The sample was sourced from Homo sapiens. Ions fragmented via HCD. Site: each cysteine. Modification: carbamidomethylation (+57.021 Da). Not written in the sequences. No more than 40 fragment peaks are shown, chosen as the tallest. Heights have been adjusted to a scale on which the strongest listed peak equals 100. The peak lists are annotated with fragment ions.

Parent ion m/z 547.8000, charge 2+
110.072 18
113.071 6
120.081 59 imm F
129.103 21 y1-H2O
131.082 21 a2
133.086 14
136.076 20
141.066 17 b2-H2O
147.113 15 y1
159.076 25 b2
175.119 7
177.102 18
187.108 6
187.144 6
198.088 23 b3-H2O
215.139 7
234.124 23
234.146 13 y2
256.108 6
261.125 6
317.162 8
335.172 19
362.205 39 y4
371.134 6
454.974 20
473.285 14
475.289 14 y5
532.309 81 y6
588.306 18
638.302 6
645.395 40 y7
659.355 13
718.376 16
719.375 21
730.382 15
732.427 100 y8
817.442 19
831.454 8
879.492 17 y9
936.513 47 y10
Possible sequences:
#1 GTGFSLGIGASK (high, 90%)
Backbone bonds with an ion: 9 of 11 | From protein: Nuclear pore glycoprotein p62 (NUP62, P37198) | Location: 85-96 | Organism: Homo sapiens | Order not shown by the fragments: G1-T2, G9-A10